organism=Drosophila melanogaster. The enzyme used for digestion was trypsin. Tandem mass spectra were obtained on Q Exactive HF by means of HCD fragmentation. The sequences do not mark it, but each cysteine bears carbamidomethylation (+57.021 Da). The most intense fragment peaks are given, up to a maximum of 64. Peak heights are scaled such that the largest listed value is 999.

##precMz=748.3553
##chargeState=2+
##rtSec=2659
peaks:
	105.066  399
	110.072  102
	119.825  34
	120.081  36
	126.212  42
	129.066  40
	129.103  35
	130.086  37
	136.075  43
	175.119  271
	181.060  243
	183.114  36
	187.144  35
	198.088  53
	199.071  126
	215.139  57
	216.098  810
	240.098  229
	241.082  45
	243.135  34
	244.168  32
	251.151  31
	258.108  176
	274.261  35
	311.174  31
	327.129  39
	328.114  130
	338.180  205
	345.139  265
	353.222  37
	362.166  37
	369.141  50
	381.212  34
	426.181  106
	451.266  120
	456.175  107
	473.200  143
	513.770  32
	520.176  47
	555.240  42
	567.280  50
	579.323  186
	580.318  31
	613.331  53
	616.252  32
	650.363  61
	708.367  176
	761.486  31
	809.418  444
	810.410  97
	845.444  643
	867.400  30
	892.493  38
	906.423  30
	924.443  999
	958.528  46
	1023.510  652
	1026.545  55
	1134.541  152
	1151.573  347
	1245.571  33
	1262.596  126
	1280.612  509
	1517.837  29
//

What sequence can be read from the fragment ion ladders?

Precursor: m/z 748.3553; charge: 2+; neutral mass: 1494.696 Da.

y ladder, starting at 19.018 for water plus a proton, read from the C-terminus:
y1 175.119: +156.101 = R
y2 338.180: +163.061 = Y
y3 451.266: +113.086 = L/I
y4 579.323: +128.057 = Q
y5 708.367: +129.044 = E
y6 809.418: +101.051 = T
y7 924.443: +115.025 = D
y8 1023.510: +99.067 = V
y9 1151.573: +128.063 = Q
y10 1280.612: +129.039 = E
Step from the last y ion to MH+: 215.09 = a gap, perhaps N + T, or Q + S

We read the b series from the N-terminus, starting from a proton (1.007):
b2 216.098: +215.091 = a gap, perhaps N + T, or Q + S
b3 345.139: +129.041 = E
b4 473.200: +128.061 = Q

Result: [215.091 Da]EQVDTEQLYR, incomplete where a mass is shown. L is written for L/I.

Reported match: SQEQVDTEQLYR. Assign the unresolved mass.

SQ weighs 215.091, for the gap of 215.091.
The whole peptide comes to 1494.695 Da, against 1494.696 measured.

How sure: 99%
Peak identities:
- immonium Y, 136.075
- y1, 175.119
- b2-H2O, 198.088
- b2-NH3, 199.071
- b2, 216.098
- QE-H2O internal, 240.098
- QE internal, 258.108
- b3-H2O, 327.129
- b3-NH3, 328.114
- y2, 338.180
- b3, 345.139
- y3, 451.266
- b4-NH3, 456.175
- b4, 473.200
- b5-NH3, 555.240
- y9-H2O++, 567.280
- y4, 579.323
- y5, 708.367
- y6, 809.418
- y7-H2O, 906.423
- y7, 924.443
- y8, 1023.510
- y9-NH3, 1134.541
- y9, 1151.573
- y10-H2O, 1262.596
- y10, 1280.612